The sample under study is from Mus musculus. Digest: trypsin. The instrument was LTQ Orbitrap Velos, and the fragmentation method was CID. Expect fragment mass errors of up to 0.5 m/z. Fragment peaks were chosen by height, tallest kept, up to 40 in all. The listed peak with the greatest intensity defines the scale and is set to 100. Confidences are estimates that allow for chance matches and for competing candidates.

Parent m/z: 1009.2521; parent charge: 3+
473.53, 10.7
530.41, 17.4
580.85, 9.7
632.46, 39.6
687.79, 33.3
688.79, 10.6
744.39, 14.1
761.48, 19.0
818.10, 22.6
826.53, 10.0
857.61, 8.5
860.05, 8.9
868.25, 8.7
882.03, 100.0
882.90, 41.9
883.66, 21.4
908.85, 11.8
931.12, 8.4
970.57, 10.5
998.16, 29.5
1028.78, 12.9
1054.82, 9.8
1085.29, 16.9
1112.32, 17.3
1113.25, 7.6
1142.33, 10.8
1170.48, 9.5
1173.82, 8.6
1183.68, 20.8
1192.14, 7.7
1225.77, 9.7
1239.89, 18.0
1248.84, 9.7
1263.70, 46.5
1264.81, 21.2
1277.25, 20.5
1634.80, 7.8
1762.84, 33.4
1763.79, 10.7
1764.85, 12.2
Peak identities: 473.53 [y2 +PK(+229.16)], 530.41 [y3 +G], 744.39 [y5 +TL], 857.61 [y6 +L], 970.57 [y7 +L], 1263.70 [y10 +PPV], 632.46 [y10++], 826.53 [y13++ +FIQ], 580.85 [b5++], 687.79 [b7++ +VD], 761.48 [b8++ +F], 1634.80 [b9 +I], 1762.84 [b10 +Q], 882.03 [b10++], 1028.78 [b13++ +PPV], 1085.29 [b14++ +L], 1192.14 [b16++ +LT], 1248.84 [b17++ +L], 1277.25 [b18++ +G], 1239.89 [b17-H2O++], 1264.81 [y10 13C], 1763.79 [b10 13C]
Peptide: (+229.16)-TC(+125.05)EK(+229.16)DVDFIQPPVLLTLGPK(+229.16), 99%
Backbone bonds with an ion: 11 of 19; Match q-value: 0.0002; Protein match: Progranulin (Grn, P28798); Protein positions: 492-511; Measured neutral mass: 3024.734 Da